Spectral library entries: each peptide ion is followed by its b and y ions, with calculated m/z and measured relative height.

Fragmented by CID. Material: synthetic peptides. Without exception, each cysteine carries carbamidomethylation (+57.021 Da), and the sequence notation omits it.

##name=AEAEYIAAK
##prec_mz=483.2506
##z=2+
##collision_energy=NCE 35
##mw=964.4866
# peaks
m/z=147.11; i=0.77; id=y1
m/z=201.09; i=34.28; id=b2
m/z=218.15; i=2.40; id=y2
m/z=272.12; i=6.03; id=b3
m/z=289.19; i=6.30; id=y3
m/z=347.69; i=0.25; id=y6^2
m/z=383.21; i=3.95; id=y7^2
m/z=401.17; i=5.50; id=b4
m/z=402.27; i=5.07; id=y4
m/z=447.73; i=2.93; id=y8^2
m/z=564.23; i=1.93; id=b5
m/z=565.33; i=12.26; id=y5
m/z=677.31; i=4.22; id=b6
m/z=694.38; i=14.76; id=y6
m/z=748.35; i=3.12; id=b7
m/z=765.41; i=100.00; id=y7
m/z=819.39; i=2.41; id=b8
m/z=894.46; i=0.72; id=y8

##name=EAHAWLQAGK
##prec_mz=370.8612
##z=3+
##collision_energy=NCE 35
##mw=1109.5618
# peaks
m/z=138.09; i=1.13; id=y3^2
m/z=147.11; i=1.73; id=y1
m/z=201.09; i=0.55; id=b2
m/z=202.12; i=14.29; id=y4^2
m/z=204.13; i=11.11; id=y2
m/z=205.10; i=0.78; id=b4^2
m/z=258.66; i=6.35; id=y5^2
m/z=275.17; i=80.96; id=y3
m/z=298.13; i=1.06; id=b5^2
m/z=354.68; i=10.20; id=b6^2
m/z=387.22; i=5.09; id=y7^2
m/z=403.23; i=100.00; id=y4
m/z=418.71; i=2.32; id=b7^2
m/z=454.22; i=0.94; id=b8^2
m/z=455.75; i=1.16; id=y8^2
m/z=482.74; i=1.03; id=b9^2
m/z=491.27; i=1.70; id=y9^2
m/z=516.31; i=8.67; id=y5
m/z=595.26; i=1.38; id=b5
m/z=702.39; i=0.06; id=y6
m/z=708.35; i=1.90; id=b6
m/z=836.40; i=0.08; id=b7
m/z=910.49; i=0.02; id=y8

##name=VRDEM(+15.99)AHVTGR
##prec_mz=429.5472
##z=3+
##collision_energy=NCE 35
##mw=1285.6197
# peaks
m/z=167.10; i=2.17; id=y3^2
m/z=175.12; i=26.66; id=y1
m/z=186.11; i=88.33; id=b3^2
m/z=232.14; i=10.28; id=y2
m/z=250.63; i=2.26; id=b4^2
m/z=256.18; i=4.90; id=b2
m/z=285.16; i=37.70; id=y5^2
m/z=320.68; i=6.20; id=y6^2
m/z=324.14; i=11.27; id=b5^2
m/z=333.19; i=100.00; id=y3
m/z=371.20; i=33.64; id=b3
m/z=394.20; i=21.11; id=y7^2
m/z=432.26; i=9.62; id=y4
m/z=477.73; i=26.64; id=b8^2
m/z=500.25; i=13.22; id=b4
m/z=516.23; i=28.05; id=y9^2
m/z=528.25; i=12.45; id=b9^2
m/z=569.32; i=22.24; id=y5
m/z=594.28; i=22.03; id=y10^2
m/z=640.35; i=5.57; id=y6
m/z=647.28; i=1.33; id=b5
m/z=718.32; i=14.05; id=b6
m/z=787.39; i=0.94; id=y7
m/z=855.38; i=3.99; id=b7

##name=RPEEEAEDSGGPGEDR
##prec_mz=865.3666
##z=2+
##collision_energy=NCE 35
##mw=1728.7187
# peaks
m/z=254.16; i=2.95; id=b2
m/z=290.15; i=4.67; id=y2
m/z=383.20; i=2.51; id=b3
m/z=419.19; i=0.22; id=y3
m/z=476.21; i=0.36; id=y4
m/z=512.25; i=4.30; id=b4
m/z=522.22; i=0.06; id=b9^2
m/z=545.23; i=0.03; id=y11^2
m/z=573.26; i=3.77; id=y5
m/z=579.24; i=0.08; id=b11^2
m/z=609.75; i=0.04; id=y12^2
m/z=630.28; i=3.24; id=y6
m/z=641.29; i=8.31; id=b5
m/z=687.31; i=3.40; id=y7
m/z=712.33; i=2.15; id=b6
m/z=720.80; i=0.08; id=b14^2
m/z=738.79; i=0.43; id=y14^2
m/z=774.34; i=100.00; id=y8
m/z=778.31; i=0.29; id=b15^2
m/z=787.32; i=1.13; id=y15^2
m/z=841.37; i=13.04; id=b7
m/z=889.36; i=9.27; id=y9
m/z=956.40; i=81.20; id=b8
m/z=1018.41; i=1.96; id=y10
m/z=1043.43; i=3.11; id=b9
m/z=1089.44; i=10.44; id=y11
m/z=1100.45; i=3.89; id=b10
m/z=1157.47; i=9.30; id=b11
m/z=1218.49; i=5.48; id=y12
m/z=1254.52; i=0.50; id=b12
m/z=1311.54; i=1.81; id=b13
m/z=1347.53; i=8.44; id=y13
m/z=1440.59; i=12.78; id=b14
m/z=1476.57; i=10.88; id=y14
m/z=1555.61; i=18.08; id=b15
m/z=1573.62; i=7.54; id=y15